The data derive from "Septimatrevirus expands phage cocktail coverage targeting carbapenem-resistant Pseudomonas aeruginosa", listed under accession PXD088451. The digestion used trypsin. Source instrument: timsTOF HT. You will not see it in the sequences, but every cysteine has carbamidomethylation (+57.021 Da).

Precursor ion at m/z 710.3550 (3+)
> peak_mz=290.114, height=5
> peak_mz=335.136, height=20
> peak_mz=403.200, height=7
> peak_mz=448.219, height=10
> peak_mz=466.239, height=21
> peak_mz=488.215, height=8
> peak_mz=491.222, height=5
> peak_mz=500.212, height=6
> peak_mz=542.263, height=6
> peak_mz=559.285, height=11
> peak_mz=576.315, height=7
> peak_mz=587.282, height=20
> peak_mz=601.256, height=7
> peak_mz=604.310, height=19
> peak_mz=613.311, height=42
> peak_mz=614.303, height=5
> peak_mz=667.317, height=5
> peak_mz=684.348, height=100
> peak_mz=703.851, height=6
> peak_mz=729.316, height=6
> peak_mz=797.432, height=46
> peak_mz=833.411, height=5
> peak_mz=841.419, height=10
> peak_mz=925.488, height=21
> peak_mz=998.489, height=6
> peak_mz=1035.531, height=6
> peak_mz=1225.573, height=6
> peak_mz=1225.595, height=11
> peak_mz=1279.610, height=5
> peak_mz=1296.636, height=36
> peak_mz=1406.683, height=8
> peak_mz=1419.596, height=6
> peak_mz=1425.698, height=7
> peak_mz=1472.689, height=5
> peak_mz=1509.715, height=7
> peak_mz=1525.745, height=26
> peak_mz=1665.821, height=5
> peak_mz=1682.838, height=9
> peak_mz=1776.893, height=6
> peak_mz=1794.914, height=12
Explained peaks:
- 466.239: y3
- 613.311: y4
- 684.348: y5
- 797.432: y6
- 925.488: y7
- 1225.595: y10
- 1296.636: y11
- 1525.745: y13
- 841.419: y15(2+)
- 1794.914: y16
- 335.136: b3
- 448.219: b4
- 604.310: b6
- 833.411: b8
- 667.317: y5-NH3
- 1279.610: y11-NH3
- 1776.893: y16-H2O
- 488.215: b5-NH3
- 587.282: b6-NH3
- 576.315: a6
Peptide call: GNYIGVTQAN[Deamidated]GQQLAFYQR [probable, 95%]
Modifications: deamidation on N10
Calculated monoisotopic mass: 2128.0338 Da
Matched intensity: 77%
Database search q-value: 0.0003
Source protein: Uncharacterized protein (A0A6M4B9K2)
Position in protein: 315-333
Observed mass: 2128.043 Da